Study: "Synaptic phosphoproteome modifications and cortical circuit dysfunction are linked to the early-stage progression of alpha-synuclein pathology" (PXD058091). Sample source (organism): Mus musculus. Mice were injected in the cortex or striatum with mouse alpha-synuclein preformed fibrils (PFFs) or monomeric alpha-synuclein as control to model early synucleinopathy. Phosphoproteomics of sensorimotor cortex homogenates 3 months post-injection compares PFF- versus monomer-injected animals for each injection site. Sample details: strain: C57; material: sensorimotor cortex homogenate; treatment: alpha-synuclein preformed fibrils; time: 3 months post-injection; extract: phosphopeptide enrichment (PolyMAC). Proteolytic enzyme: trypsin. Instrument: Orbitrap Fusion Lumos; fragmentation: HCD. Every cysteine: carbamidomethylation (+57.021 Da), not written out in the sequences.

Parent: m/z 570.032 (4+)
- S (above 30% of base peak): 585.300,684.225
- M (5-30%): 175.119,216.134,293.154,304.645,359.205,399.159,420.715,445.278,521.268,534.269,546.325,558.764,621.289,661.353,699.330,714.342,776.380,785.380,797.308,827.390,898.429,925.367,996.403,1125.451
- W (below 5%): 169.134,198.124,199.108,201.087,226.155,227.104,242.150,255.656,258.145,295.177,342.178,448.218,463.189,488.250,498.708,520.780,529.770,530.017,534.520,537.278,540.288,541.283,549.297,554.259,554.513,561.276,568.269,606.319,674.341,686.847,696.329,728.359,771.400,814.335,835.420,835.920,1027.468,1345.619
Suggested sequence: SKS[+79.9663]PKPVKPVEDEDDTGLQK
Reliability: 85%
PTMs: phosphorylation on S3; Calculated mass: 2276.0937 Da; Intensity explained: 14%; Cleavages seen: 8 of 19; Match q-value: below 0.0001; Protein match: Protocadherin 1 (Pcdh1, F7BJK1); Position in protein: 755-774; Precursor neutral mass: 2276.099 Da
Explained peaks: 198.124 b2-H2O; 199.108 b2-NH3; 216.134 b2; 255.656 b5-H3PO4++; 258.145 y2-NH3; 304.645 b5++; 445.278 y4; 546.325 y5; 661.353 y6; 686.847 b12++; 728.359 y13-H2O++; 776.380 y7; 835.420 y15++; 835.920 y15++ M+1; 1345.619 y12